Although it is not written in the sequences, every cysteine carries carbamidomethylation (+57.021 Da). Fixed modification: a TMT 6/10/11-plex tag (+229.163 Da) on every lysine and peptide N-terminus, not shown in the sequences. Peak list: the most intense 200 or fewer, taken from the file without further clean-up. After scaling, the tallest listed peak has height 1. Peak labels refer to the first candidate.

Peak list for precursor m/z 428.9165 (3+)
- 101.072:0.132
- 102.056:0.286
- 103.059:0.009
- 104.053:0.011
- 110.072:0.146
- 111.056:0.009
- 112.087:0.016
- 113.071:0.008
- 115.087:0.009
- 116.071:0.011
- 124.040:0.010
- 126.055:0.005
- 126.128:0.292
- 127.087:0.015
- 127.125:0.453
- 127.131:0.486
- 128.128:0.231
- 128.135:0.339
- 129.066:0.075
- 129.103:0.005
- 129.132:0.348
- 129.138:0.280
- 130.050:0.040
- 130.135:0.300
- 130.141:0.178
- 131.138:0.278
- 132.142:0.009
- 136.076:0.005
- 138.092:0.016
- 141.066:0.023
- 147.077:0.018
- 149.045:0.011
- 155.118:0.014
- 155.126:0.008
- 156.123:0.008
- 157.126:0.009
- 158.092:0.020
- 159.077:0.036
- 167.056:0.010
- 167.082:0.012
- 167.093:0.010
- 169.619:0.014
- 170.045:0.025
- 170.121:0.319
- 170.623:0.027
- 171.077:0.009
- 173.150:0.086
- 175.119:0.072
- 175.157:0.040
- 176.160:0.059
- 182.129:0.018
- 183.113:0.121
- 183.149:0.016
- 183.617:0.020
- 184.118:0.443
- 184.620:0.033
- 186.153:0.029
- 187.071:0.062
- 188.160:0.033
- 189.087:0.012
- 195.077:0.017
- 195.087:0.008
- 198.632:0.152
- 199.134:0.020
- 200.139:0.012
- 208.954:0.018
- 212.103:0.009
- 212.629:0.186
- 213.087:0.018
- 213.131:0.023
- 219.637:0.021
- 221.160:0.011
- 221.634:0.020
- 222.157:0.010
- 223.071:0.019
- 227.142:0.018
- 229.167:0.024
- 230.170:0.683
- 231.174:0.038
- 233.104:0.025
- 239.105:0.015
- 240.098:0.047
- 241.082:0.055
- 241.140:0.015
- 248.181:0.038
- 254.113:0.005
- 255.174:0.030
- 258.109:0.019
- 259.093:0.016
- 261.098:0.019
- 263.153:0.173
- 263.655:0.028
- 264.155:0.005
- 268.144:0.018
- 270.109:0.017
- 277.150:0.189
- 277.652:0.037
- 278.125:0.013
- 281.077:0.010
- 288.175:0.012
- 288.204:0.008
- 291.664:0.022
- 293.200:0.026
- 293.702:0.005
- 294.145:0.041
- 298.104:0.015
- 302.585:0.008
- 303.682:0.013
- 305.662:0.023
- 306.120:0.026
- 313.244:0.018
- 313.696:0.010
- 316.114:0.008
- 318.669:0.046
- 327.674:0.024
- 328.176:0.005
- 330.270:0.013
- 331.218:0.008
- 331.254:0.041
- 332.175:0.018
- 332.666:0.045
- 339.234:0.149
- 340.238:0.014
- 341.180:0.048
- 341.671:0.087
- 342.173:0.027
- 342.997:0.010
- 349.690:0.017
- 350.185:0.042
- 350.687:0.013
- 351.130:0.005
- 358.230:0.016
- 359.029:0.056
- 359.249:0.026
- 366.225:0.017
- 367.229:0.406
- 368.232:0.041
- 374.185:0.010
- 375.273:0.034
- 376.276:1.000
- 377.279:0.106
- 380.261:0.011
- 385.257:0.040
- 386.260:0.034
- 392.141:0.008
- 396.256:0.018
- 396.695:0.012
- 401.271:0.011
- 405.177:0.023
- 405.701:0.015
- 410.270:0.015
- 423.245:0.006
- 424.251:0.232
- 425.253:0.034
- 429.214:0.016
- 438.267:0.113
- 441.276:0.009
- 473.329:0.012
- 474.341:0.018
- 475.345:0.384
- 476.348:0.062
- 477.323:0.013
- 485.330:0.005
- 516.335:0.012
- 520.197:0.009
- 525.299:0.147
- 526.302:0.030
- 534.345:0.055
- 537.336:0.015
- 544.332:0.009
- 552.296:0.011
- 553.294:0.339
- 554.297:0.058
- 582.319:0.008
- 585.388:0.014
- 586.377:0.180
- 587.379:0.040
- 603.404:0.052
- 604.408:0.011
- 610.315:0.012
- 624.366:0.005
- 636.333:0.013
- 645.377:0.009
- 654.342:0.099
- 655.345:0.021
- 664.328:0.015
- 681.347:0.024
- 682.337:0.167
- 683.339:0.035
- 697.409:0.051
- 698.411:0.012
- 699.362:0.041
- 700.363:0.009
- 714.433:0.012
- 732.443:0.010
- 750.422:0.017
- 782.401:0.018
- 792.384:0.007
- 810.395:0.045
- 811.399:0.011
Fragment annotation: 101.07 Q immonium, 102.06 E immonium, 103.06 E immonium 13C, 110.07 H immonium, 126.13 tag reporter, 127.13 tag reporter, 127.13 tag reporter, 128.13 tag reporter, 128.14 tag reporter, 129.13 tag reporter, 129.14 tag reporter, 130.14 tag reporter, 130.14 tag reporter, 131.14 tag reporter, 132.14 tag reporter 13C, 159.08 internal-GE-CO, 184.12 b(1) 2+, 184.62 b(1) 2+ 13C, 187.07 internal-GE, 212.63 b(2) 2+, 213.13 b(2) 2+ 13C, 230.17 whole tag, 231.17 whole tag 13C, 240.10 internal-EQ-H2O, 241.08 internal-EE-H2O, 258.11 internal-EQ, 259.09 internal-EE, 268.14 b(3)-H2O 2+, 277.15 b(3) 2+, 277.65 b(3) 2+ 13C, 298.10 internal-GEE-H2O, 316.11 internal-GEE, 332.67 b(4)-H2O 2+, 339.23 a(1), 340.24 a(1) 13C, 341.67 b(4) 2+, 342.17 b(4) 2+ 13C, 359.25 y(1)-NH3, 367.23 b(1), 368.23 b(1) 13C, 376.28 y(1), 377.28 y(1) 13C, 396.26 a(2), 396.70 b(5)-H2O 2+, 405.70 b(5) 2+, 423.25 p-NH3 3+, 424.25 b(2), 425.25 b(2) 13C, 475.35 y(2), 476.35 y(2) 13C, 525.30 a(3), 526.30 a(3) 13C, 553.29 b(3), 554.30 b(3) 13C, 586.38 y(3)-NH3, 587.38 y(3)-NH3 13C, 603.40 y(3), 604.41 y(3) 13C, 654.34 a(4), 655.35 a(4) 13C, 664.33 b(4)-H2O, 682.34 b(4), 683.34 b(4) 13C, 714.43 y(4)-H2O, 732.44 y(4), 782.40 a(5), 792.38 b(5)-H2O, 810.40 b(5), 811.40 b(5) 13C
Best match: HGEEQVK (very strong, 99%)
Cleavages seen: 6 of 6 | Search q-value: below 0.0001 | Protein match: Phosphoglycerate mutase 2 (Pgam2, O70250) | Observed mass: 1283.728 Da
Probable co-eluting peptide: HAVSEGTK (3+, m/z 429.59): 438.27 b(2), 477.32 y(2), 534.35 y(3), 537.34 b(3), 624.37 b(4), 750.42 y(5)

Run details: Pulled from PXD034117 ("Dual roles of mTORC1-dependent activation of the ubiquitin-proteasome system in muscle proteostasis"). Organism(s): Mus musculus. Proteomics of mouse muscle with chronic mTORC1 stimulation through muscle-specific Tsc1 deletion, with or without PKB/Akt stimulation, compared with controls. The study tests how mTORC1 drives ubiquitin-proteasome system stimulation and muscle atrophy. Experimental condition: material: skeletal muscle. For digestion, trypsin was used. These spectra were measured on Q Exactive HF.